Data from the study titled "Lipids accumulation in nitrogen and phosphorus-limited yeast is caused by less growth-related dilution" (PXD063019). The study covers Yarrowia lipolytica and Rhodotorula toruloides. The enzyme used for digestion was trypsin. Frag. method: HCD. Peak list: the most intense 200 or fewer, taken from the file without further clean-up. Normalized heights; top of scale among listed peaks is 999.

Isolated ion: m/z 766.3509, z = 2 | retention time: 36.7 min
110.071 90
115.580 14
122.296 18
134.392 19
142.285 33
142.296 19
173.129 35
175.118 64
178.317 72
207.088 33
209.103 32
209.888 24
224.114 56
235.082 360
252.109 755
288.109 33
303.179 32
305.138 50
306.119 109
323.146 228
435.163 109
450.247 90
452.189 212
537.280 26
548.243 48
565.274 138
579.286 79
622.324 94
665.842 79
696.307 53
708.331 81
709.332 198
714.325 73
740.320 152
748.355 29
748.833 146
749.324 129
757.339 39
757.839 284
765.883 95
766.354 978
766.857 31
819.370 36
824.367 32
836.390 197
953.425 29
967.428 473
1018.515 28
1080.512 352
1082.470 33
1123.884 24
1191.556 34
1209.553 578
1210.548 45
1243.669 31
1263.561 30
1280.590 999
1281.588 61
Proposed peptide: NHAEIMQEEFQR (prob. 0.99)
Modifications: none
Precursor mass error: -0.8 ppm
Bond coverage: 11 of 11
Neutral mass: 1530.687 Da
Order not fixed by the main ion series: none
Interpreted peaks: {"175.118": "y1", "303.179": "y2", "450.247": "y3", "579.286": "y4", "708.331": "y5", "836.390": "y6", "967.428": "y7", "1080.512": "y8", "1209.553": "y9", "1280.590": "y10", "709.332": "y11(2+)", "252.109": "b2", "323.146": "b3", "452.189": "b4", "565.274": "b5", "696.307": "b6", "824.367": "b7", "953.425": "b8", "1082.470": "b9", "819.370": "y6-NH3", "1191.556": "y9-H2O", "1263.561": "y10-NH3", "235.082": "b2-NH3", "305.138": "b3-H2O", "306.119": "b3-NH3", "435.163": "b4-NH3", "548.243": "b5-NH3", "224.114": "a2", "537.280": "a5", "757.339": "precursor-H2O(2+)", "757.839": "precursor-NH3(2+)", "766.354": "precursor(2+)", "209.103": "int(HA)", "110.071": "immonium H", "766.857": "precursor(2+) isotope", "1210.548": "y9 isotope", "1281.588": "y10 isotope"}